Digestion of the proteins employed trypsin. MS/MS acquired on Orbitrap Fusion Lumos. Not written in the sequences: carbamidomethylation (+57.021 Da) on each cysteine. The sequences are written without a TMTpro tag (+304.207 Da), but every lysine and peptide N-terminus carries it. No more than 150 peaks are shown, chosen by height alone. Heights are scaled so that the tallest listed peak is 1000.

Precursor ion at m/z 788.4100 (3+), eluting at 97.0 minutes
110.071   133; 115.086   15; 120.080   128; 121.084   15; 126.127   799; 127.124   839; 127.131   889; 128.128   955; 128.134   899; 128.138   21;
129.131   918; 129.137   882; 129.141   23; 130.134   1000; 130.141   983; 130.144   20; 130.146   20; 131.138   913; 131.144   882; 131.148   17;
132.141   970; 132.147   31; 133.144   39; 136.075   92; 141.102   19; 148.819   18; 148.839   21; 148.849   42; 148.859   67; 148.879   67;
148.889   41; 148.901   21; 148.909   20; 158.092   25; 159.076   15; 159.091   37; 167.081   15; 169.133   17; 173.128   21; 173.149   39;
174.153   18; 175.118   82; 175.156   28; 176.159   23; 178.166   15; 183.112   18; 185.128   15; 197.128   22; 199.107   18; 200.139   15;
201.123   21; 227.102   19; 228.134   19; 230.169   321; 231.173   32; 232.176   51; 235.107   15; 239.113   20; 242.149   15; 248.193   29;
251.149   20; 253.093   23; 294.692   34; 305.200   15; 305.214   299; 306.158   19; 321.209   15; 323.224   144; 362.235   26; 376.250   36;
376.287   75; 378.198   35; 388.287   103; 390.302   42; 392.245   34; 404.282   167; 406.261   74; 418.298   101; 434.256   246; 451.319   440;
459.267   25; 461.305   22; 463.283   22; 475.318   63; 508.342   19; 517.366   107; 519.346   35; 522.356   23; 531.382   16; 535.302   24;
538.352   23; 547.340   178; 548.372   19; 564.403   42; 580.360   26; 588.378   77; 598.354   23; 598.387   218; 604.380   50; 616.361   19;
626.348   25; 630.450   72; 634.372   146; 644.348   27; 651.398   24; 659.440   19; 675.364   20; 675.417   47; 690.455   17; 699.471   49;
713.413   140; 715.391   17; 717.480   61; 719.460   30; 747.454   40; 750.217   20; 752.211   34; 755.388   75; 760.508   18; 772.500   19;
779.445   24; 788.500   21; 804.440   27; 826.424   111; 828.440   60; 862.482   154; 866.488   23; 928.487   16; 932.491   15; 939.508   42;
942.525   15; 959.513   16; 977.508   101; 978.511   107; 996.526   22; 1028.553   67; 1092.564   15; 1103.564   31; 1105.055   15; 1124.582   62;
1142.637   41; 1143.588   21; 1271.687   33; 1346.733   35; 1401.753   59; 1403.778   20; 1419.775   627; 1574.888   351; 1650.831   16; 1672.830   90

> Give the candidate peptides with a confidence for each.
SAYEALGQFCCALHK
Posterior probability: 0.99

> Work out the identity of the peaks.
mz,ion
130.134,tag reporter
130.141,tag reporter
132.141,tag reporter
128.128,tag reporter
129.131,tag reporter
131.138,tag reporter
128.134,tag reporter
127.131,tag reporter
129.137,tag reporter
131.144,tag reporter
127.124,tag reporter
126.127,tag reporter
451.319,y1
305.214,whole tag
110.071,immonium H
120.080,immonium F
826.424,b5
978.511,b7-H2O
136.075,immonium Y
588.378,y2
755.388,b4
1124.582,b8
939.508,b6
133.144,tag reporter
294.692,y2++
392.245,b1
132.147,tag reporter
626.348,b3
598.354,a3
129.141,tag reporter
996.526,b7
463.283,b2
128.138,tag reporter
130.146,tag reporter
130.144,tag reporter
772.500,y4
131.148,tag reporter
1092.564,y6
121.084,immonium F iso1
Likely interfering peptide: ELSLDDFK (2+, m/z 787.95): b2 547.340, y2 598.387, b3 634.372, y3 713.413, b4 747.454, y4 828.440, b5 862.482, b6 977.508, y6 1028.553